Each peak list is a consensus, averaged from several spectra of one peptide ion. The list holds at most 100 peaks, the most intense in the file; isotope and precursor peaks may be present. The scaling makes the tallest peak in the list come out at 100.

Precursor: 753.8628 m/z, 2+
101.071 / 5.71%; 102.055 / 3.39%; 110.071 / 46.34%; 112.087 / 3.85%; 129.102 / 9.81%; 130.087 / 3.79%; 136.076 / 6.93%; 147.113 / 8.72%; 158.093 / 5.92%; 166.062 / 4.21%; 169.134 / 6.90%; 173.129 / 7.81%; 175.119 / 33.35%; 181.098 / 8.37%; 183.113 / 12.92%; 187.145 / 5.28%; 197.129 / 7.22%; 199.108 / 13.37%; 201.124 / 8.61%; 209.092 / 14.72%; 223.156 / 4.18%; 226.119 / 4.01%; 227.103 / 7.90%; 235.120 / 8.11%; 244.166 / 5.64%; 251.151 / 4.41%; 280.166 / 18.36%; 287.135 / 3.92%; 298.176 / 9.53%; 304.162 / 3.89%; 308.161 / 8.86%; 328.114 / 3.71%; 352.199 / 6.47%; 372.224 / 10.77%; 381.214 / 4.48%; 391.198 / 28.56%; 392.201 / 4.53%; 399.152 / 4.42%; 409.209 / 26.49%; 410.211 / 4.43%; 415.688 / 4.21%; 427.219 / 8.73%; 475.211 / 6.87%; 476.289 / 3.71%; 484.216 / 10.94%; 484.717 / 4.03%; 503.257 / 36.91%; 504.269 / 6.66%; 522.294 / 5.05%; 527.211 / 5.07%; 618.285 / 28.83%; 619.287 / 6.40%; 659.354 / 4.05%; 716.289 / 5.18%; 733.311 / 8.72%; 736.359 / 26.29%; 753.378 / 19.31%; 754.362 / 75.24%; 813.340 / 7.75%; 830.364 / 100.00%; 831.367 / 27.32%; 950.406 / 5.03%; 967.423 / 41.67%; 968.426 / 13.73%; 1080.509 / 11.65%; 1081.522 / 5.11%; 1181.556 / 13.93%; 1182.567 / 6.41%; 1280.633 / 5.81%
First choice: EPVTIHPDDAQER [confident]
Elemental formula: C63H99N19O24 | Calculated monoisotopic mass: 1505.7110 Da | From protein: Biotin sulfoxide reductase (bisC, P20099) | Location: 666-678 | Protein's organism: Escherichia coli
Marked peaks: 101.071 = imm. Q, 102.055 = a1, 110.071 = imm. H, 112.087 = imm. R-NH3, 158.093 = y1-NH3, 169.134 = int. PV-CO, 173.129 = int. VT-CO, 175.119 = y1, 183.113 = int. VT-H2O, 197.129 = int. PV, 199.108 = a2, 201.124 = int. VT, 209.092 = b2-H2O, 223.156 = int. IH-CO, 227.103 = b2, 235.120 = int. HP, 251.151 = int. IH, 287.135 = y2-NH3, 298.176 = a3, 304.162 = y2, 308.161 = b3-H2O, 328.114 = int. PDD, 352.199 = int. TIH, 399.152 = int. PDDA, 409.209 = b4-H2O, 410.211 = b4-H2O 13C, 415.688 = y7(2+), 427.219 = b4, 475.211 = y8-H2O(2+), 484.216 = y8(2+), 484.717 = y8(2+) 13C, 503.257 = y4, 504.269 = y4 13C, 522.294 = b5-H2O, 527.211 = int. PDDAQ, 618.285 = y5, 619.287 = y5 13C, 659.354 = b6-H2O, 716.289 = y6-NH3, 733.311 = y6, 813.340 = y7-NH3, 830.364 = y7, 831.367 = y7 13C, 950.406 = y8-NH3, 967.423 = y8, 968.426 = y8 13C, 1080.509 = y9, 1081.522 = y9 13C, 1181.556 = y10, 1182.567 = y10 13C, 1280.633 = y11

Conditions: The sample was obtained from Escherichia coli. The fragments were produced by HCD.